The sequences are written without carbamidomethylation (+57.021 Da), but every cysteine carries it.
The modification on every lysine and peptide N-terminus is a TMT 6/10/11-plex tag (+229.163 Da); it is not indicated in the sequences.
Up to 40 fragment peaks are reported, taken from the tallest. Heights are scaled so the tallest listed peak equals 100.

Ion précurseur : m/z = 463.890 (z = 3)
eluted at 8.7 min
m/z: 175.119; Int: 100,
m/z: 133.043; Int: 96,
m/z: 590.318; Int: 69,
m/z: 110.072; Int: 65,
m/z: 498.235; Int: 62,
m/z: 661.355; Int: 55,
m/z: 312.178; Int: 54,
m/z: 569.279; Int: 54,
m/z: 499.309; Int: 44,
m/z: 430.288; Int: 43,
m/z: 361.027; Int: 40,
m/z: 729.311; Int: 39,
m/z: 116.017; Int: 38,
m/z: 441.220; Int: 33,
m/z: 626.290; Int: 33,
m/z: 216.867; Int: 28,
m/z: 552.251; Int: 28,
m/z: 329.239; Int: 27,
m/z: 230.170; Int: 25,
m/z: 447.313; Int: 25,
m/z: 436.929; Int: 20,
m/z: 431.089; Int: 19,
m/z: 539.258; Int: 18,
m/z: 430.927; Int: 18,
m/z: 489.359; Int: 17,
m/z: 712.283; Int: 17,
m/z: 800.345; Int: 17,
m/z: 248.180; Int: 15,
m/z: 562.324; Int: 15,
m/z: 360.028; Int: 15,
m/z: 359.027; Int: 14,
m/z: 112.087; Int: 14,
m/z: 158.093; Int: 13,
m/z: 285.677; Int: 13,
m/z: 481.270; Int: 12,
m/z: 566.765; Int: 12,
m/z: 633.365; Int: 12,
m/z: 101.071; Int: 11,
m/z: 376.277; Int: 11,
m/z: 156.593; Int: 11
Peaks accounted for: 175.119 y(1) +R | 312.178 y(2) +H | 156.593 y(2) 2+ | 441.220 y(3) +E | 569.279 y(4) +Q | 729.311 y(5) +C | 800.345 y(6) +A | 329.239 b(1) +V | 430.288 b(2) +T | 590.318 b(3) +C | 661.355 b(4) +A | 158.093 y(1)-NH3 | 552.251 y(4)-NH3 | 712.283 y(5)-NH3 | 562.324 a(3) | 101.071 immonium Q | 110.072 immonium H | 112.087 immonium R-NH3 | 133.043 immonium C(cam) | 230.170 intact tag
Peptide call: VTCACQEHR
Confidence: 0.99
Intensity explained: 63% | Bonds covered: 8 of 8 | Neutral mass: 1388.648 Da | Stretches of unproven order: none

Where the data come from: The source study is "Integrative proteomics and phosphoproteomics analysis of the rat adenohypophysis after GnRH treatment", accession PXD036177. The sample was prepared from Rattus norvegicus. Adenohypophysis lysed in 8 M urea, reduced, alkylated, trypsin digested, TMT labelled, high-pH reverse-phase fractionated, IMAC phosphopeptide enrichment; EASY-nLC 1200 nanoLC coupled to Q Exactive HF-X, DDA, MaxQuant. Experimental condition: material: adenohypophysis; multiplexed conditions: negative control and GnRH (gonadorelin) treated. Digest: trypsin. Frag. method: HCD.